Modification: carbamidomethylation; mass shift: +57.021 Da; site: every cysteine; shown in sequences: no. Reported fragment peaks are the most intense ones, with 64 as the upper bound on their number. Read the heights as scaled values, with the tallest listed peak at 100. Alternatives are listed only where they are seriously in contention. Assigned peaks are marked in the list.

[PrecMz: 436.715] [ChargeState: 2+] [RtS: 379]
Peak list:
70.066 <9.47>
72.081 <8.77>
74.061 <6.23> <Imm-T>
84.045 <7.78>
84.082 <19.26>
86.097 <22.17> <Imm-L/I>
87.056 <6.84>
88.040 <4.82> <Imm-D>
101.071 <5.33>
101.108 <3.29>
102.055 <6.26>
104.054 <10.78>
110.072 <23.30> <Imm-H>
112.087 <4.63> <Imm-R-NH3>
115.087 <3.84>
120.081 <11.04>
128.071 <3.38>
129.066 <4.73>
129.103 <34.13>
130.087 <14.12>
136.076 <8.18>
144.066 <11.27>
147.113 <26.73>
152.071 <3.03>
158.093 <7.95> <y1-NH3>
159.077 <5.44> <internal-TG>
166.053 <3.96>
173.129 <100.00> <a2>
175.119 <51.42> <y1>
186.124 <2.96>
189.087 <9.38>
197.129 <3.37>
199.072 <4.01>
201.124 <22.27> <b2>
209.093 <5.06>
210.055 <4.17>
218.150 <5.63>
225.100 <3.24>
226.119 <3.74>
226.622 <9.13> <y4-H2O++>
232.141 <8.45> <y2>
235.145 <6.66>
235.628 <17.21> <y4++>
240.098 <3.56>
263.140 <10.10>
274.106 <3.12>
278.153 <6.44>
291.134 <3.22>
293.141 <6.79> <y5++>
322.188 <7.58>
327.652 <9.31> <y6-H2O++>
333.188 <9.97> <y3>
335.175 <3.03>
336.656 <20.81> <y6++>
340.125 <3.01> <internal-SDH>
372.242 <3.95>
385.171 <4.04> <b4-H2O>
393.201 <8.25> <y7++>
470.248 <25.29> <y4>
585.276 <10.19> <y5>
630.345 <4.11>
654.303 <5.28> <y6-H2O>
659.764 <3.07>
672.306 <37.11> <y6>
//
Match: SLSDHTGR
Certainty: 99%
PTMs: none
From protein: Septin-type G domain-containing protein (unc-61, Q8I4C9)
Protein's organism: Caenorhabditis elegans
Precursor neutral mass: 871.415 Da
Residues the ladder does not order: none

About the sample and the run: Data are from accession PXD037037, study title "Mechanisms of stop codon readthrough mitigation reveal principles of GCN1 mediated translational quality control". Species listed for the study: Caenorhabditis elegans and Homo sapiens. Digestion of the proteins employed trypsin. Precursors were fragmented using HCD; instrument: Q Exactive HF.